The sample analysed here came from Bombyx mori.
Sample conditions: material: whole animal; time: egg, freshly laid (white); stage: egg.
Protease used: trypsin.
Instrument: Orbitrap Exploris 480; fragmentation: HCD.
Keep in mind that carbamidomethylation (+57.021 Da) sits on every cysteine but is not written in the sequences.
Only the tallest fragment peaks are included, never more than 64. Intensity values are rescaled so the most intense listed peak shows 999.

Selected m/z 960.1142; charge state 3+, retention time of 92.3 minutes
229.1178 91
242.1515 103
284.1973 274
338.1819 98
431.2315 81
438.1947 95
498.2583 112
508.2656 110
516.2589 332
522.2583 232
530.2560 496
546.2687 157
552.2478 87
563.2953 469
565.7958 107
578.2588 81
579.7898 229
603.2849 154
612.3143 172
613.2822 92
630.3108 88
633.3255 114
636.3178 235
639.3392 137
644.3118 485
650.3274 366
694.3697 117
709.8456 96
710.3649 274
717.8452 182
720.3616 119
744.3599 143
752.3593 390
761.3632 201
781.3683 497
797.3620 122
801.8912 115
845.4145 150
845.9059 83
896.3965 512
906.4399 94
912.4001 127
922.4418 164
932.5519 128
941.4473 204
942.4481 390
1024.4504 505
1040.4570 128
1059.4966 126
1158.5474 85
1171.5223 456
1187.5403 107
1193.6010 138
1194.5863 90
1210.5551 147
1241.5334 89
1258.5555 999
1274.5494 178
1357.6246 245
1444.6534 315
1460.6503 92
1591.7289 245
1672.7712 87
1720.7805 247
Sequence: AIVM[Oxidation]AHAPDHVEFSVSFQDMSPQYR [99%]
Modified residues: oxidation on M4 | Formula: C127H188N34O39S2 | Calculated monoisotopic mass: 2877.3214 Da | Mass error: -0.2 ppm | Bond coverage: 17 of 24 | Neutral mass: 2877.321 Da
Matched peaks: VE internal 229.1178; b3 284.1973; y2 338.1819; b4 431.2315; b10²⁺ 530.2560; y4-NH3 546.2687; y4 563.2953; PDHVE internal 578.2588; b11²⁺ 579.7898; b12²⁺ 644.3118; y5 650.3274; b7 710.3649; b13²⁺ 717.8452; b14-H2O²⁺ 752.3593; b14²⁺ 761.3632; y6 781.3683; b15-H2O²⁺ 801.8912; b16-H2O²⁺ 845.4145; y7 896.3965; b9 922.4418; y8 1024.4504; b10 1059.4966; y9 1171.5223; y10-NH3 1241.5334; y10 1258.5555; y11 1357.6246; y12 1444.6534; y13 1591.7289; y14 1720.7805